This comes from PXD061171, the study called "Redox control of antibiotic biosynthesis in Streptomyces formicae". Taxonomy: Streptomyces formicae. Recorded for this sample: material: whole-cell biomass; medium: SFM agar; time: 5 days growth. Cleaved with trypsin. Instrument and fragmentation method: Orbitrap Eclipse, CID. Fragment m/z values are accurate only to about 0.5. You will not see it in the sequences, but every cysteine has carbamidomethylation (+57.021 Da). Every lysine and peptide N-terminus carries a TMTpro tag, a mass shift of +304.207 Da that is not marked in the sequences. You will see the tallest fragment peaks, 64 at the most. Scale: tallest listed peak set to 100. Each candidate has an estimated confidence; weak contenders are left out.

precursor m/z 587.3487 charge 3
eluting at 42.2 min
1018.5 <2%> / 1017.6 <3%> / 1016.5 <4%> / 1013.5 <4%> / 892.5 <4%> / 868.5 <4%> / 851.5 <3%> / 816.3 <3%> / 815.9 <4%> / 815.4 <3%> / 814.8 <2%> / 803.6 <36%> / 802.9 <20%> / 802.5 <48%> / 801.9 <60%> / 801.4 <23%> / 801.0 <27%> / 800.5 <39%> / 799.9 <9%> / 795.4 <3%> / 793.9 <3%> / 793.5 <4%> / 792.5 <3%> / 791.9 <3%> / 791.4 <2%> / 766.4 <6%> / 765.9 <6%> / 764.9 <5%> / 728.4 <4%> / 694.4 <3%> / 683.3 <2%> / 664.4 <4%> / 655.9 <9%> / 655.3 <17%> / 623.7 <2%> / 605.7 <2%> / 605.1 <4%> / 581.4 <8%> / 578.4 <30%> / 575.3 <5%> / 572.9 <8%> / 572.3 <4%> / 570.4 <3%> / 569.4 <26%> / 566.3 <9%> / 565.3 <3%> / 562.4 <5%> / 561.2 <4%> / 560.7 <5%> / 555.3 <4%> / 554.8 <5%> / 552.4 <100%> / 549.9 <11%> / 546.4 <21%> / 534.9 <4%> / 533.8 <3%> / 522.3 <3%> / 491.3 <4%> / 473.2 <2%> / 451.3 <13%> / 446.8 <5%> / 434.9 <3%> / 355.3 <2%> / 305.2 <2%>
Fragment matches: b6++ at 434.9 | y6++ at 446.8 | y1 at 451.3 | b9++ at 562.4 | y2 at 566.3 | prec-H2O+++ at 581.4 | b11++ at 655.3 | y4 at 694.4 | y5 at 795.4 | b6 at 868.5 | y6 at 892.5
Match: PARPAAPTGADK, 85%
Modified residues: only the fixed ones
Chemical formula: C65[13C]14H132N18[15N]4O22
Precursor mass error: +0.3 ppm
Matched intensity: 11%
Cleavages seen: 6 of 11
Protein match: Prephenate dehydratase (KY5_3985, A0A291QC12)
Position in protein: 184-195
Species: Streptomyces formicae
Neutral mass: 1759.024 Da